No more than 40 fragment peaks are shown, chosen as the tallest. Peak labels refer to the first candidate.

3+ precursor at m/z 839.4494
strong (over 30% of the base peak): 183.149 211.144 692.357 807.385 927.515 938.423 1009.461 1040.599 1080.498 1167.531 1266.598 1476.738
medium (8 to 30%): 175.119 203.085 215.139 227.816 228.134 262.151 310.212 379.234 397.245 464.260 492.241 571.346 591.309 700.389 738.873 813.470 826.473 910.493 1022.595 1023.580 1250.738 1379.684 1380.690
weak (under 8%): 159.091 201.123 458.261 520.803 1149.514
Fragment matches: 175.119 (y1), 262.151 (y2), 492.241 (y4), 591.309 (y5), 692.357 (y6), 807.385 (y7), 938.423 (y8), 1009.461 (y9), 1080.498 (y10), 1167.531 (y11), 1266.598 (y12), 1379.684 (y13), 1476.738 (y14), 738.873 (y14++), 215.139 (b2), 458.261 (b4), 571.346 (b5), 700.389 (b6), 813.470 (b7), 927.515 (b8), 464.260 (b8++), 1040.599 (b9), 520.803 (b9++), 1250.738 (b11), 1149.514 (y11-H2O), 910.493 (b8-NH3), 1022.595 (b9-H2O), 1023.580 (b9-NH3), 183.149 (internal IP-CO), 201.123 (internal TV), 203.085 (internal AM), 211.144 (internal IP), 228.134 (internal LN), 310.212 (internal PLV), 397.245 (internal PLVS), 1380.690 (y13 isotope)
Top hit: LTKDIELNIPLVSAAMDTVTESR [99%]
Mods: none
Precursor error: +2.4 ppm
Share of listed intensity explained: 96%
Bonds covered: 19 of 22
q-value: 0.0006
Neutral mass: 2515.326 Da
Order not fixed by the main ion series: L1-T2, K3-D4, T20-E21

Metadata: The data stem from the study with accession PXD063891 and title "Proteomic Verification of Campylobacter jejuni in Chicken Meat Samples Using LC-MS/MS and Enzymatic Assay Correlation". Bacterial colonies isolated from retail chicken meat, screened with a chromogenic hippuricase assay for Campylobacter jejuni, were analysed by shotgun proteomics to verify species identity. Isolates with both positive and negative enzymatic results were included. Sample conditions: material: bacterial colonies isolated from retail chicken meat; medium: selective agar, microaerobic, 37 °C; extract: whole-cell lysate, in-gel trypsin digest. The protease used was trypsin. Recorded on Orbitrap Exploris 240.